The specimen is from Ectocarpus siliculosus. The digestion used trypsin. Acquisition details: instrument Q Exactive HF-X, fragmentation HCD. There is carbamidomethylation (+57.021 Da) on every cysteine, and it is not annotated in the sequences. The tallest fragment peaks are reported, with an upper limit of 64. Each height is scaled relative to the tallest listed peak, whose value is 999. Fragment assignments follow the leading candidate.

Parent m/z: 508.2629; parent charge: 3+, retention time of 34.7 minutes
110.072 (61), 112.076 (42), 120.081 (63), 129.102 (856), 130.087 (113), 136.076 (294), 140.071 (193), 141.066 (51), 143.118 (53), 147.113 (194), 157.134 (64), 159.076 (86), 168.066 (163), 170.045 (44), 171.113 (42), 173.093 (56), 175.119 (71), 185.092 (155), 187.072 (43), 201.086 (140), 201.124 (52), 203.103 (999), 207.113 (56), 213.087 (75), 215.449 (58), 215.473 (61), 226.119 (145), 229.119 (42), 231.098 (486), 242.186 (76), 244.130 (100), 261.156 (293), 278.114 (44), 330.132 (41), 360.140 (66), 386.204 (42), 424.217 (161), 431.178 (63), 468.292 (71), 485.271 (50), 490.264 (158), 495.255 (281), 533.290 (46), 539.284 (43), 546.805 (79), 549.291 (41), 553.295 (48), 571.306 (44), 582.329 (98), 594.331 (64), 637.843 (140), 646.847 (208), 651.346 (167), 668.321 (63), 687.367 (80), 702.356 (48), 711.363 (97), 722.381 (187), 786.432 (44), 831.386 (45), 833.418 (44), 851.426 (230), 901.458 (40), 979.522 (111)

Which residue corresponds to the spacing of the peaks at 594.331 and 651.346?
The spacing of 57.015 matches glycine (G), whose residue mass is 57.021.

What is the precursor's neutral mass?
Result 1521.767 Da; calc: (m/z − 1.00728) × 3.

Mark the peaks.
129.10 [y1-18]; 130.09 [y1-17]; 136.08 [Y immonium]; 143.12 [internal VA-28]; 147.11 [y1]; 171.11 [internal VA]; 173.09 [internal EA-28]; 201.09 [internal EA]; 203.10 [a2]; 213.09 [b2-18]; 231.10 [b2]; 242.19 [internal LK]; 244.13 [y2-17]; 261.16 [y2]; 278.11 [internal YN]; 330.13 [internal EEA]; 360.14 [b3]; 386.20 [internal KEAG]; 424.22 [y3]; 431.18 [b4]; 490.26 [y9^2]; 495.26 [y4]; 546.81 [y10^2]; 582.33 [y11^2]; 594.33 [y5]; 637.84 [y12-18^2]; 646.85 [y12^2]; 651.35 [y6]; 702.36 [y13-18^2]; 711.36 [y13^2]; 722.38 [y7]; 833.42 [y8-18]; 851.43 [y8]; 979.52 [y9]

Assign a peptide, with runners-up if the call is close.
{"TEEALKEAGVAYNK": "99%"}

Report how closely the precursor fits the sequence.
The m/z should be 508.2631 in theory, so the error is -0.4 ppm.